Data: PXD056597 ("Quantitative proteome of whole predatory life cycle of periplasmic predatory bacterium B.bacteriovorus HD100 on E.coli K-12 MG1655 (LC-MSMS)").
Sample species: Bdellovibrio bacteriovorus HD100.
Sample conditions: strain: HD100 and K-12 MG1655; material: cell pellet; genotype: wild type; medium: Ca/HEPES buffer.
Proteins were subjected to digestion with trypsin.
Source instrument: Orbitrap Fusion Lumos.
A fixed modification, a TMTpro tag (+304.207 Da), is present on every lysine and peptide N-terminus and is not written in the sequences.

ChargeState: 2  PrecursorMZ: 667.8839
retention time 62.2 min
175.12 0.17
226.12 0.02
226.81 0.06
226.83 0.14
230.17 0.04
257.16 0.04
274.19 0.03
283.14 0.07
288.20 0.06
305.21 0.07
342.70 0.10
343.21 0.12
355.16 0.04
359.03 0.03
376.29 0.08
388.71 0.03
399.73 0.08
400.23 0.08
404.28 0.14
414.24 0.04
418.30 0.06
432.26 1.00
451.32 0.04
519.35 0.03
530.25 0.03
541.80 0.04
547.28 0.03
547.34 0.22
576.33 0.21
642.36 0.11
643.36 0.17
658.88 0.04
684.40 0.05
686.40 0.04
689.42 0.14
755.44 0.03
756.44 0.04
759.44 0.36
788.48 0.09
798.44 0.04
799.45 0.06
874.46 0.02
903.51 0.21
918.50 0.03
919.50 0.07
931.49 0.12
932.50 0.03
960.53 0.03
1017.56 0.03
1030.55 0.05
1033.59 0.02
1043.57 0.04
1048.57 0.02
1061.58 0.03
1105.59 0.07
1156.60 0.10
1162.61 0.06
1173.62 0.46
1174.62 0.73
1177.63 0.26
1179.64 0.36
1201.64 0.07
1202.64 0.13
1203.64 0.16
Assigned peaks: y1+ 175.12 | y2-NH3+ 257.16 | y2+ 274.19 | tag ion 305.21 | a1+ 376.29 | b1+ 404.28 | y4-H2O+ 414.24 | y4+ 432.26 | y5-NH3+ 530.25 | y5+ 547.28 | b3+ 576.33 | precursor-H2O++ 658.88 | b4+ 689.42 | y7+ 759.44 | b5+ 788.48 | y8+ 874.46 | b6+ 903.51 | y9+ 931.49 | b7+ 960.53 | a8+ 1033.59 | b8-H2O+ 1043.57 | b8+ 1061.58
Possible sequences: {"VGDLVDGTVR": "99%"}
Chemical formula: C51[13C]7H100N14[15N]2O19
Monoisotopic mass: 1333.7526 Da
Share of listed intensity explained: 40%
Bond coverage: 9 of 9
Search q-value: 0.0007
From protein: FliG protein (fliG, Q6MIY0)
Location: 563-572
Probable co-eluting peptide: LEHNPGQYIPQELR [z=3] - y2+ 288.20 | b2+ 547.34 | y5+ 642.36 | b3+ 684.40 | y6+ 755.44 | b4+ 798.44 | y7+ 918.50